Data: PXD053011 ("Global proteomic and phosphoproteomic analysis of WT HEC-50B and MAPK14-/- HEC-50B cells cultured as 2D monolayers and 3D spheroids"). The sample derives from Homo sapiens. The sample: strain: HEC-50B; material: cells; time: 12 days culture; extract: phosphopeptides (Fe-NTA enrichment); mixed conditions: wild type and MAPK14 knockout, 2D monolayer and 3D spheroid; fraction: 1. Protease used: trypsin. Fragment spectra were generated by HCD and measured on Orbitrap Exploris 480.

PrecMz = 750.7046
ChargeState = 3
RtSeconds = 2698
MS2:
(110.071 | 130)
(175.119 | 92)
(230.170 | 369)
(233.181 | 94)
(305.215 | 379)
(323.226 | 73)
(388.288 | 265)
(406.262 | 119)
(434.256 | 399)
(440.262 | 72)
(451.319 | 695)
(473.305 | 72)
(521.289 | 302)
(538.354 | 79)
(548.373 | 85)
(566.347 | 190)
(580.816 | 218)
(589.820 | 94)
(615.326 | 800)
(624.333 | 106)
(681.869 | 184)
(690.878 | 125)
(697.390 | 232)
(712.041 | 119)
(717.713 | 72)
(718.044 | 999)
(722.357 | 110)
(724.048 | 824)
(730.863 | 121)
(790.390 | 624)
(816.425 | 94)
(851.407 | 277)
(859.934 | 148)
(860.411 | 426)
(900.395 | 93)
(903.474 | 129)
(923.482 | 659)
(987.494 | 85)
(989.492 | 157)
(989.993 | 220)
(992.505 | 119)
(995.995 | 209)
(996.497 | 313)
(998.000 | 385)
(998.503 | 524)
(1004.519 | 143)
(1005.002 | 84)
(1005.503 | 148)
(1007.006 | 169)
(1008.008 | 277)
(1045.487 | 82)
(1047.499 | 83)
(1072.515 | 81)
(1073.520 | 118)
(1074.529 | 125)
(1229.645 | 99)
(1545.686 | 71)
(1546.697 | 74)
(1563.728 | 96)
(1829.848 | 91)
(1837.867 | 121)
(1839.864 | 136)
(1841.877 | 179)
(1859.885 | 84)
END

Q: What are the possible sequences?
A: (+304.21)-ESPGDLTRS(+79.97)PEMDK(+304.21)
Estimated confidence: 99%
Other candidates: n/a

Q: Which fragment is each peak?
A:
* 718.044 = p-H3PO4+++
* 615.326 = b9-H3PO4++
* 451.319 = y1+
* 923.482 = y5+
* 790.390 = b5+
* 434.256 = b1+
* 305.215 = cleaved tag
* 521.289 = b2+
* 851.407 = b13-H3PO4++
* 697.390 = y3+
* 580.816 = b8++
* 566.347 = y2+
* 681.869 = y9-H3PO4++
* 859.934 = y13-H3PO4++
* 1004.519 = b7+
* 903.474 = b6+
* 730.863 = y9++
* 992.505 = y6-H3PO4+
* 406.262 = a1+
* 1229.645 = b9-H3PO4+
* 816.425 = y12-H3PO4++
* 900.395 = b13++

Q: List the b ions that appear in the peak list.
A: b1, b2, b5, b6, b7, b8 and b13.